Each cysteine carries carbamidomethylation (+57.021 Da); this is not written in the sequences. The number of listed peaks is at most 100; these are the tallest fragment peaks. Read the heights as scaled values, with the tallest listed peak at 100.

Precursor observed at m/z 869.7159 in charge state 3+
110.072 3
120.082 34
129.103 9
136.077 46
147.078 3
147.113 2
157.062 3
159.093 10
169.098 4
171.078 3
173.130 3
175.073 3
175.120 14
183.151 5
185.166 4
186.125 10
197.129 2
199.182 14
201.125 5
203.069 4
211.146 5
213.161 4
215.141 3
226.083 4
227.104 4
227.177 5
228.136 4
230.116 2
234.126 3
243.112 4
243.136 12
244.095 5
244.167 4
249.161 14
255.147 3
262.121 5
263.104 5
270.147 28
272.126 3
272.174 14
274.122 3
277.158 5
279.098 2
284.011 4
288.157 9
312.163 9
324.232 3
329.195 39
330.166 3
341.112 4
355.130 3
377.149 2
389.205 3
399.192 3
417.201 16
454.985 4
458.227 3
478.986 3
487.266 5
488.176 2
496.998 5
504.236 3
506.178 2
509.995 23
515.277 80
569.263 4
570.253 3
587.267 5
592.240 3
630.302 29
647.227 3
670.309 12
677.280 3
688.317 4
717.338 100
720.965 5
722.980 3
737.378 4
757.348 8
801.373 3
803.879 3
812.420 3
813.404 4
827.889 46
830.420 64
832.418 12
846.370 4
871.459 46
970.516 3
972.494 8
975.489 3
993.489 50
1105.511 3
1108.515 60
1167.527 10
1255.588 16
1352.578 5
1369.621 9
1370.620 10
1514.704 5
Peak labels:
- 175.120: y1+ +R
- 272.174: y2+ +P
- 329.195: y3+ +G
- 515.277: y4+ +W
- 630.302: y5+ +D
- 717.338: y6+ +S
- 830.420: y7+ +L
- 993.489: y8+ +Y
- 1108.515: y9+ +D
- 1255.588: y10+ +F
- 1369.621: y11+ +N
- 175.073: b2+ +SS
- 288.157: b3+ +L
- 417.201: b4+ +E
- 504.236: b5+ +S
- 255.147: y2-NH3+
- 812.420: y7-H2O+
- 813.404: y7-NH3+
- 157.062: b2-H2O+
- 270.147: b3-H2O+
- 399.192: b4-H2O+
- 587.267: b6-H2O+
- 688.317: b7-H2O+
- 147.078: a2+
- 389.205: a4+
- 173.130: internal SL-CO
- 201.125: internal SL
- 203.069: internal SD
- 215.141: internal LE-CO
- 234.126: internal NF-CO
- 243.112: internal QN
- 243.136: internal LE
- 244.095: internal DQ
- 249.161: internal YL-CO
- 262.121: internal NF
- 263.104: internal FD
- 277.158: internal YL
- 279.098: internal DY
- 330.166: internal SLE
- 377.149: internal NFD
- 120.082: Imm-F
- 136.077: Imm-Y
- 159.093: Imm-W
- 1370.620: y11+ M+1
Candidate sequences: {"SSLESTTSDSDQNFDYLSDWGPR": "99%"}
Mods: none | Elemental formula: C110H159N29O45 | Error: +8.2 ppm | Measured neutral mass: 2606.126 Da

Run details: The sample was sourced from Homo sapiens. Peptides were fragmented with HCD.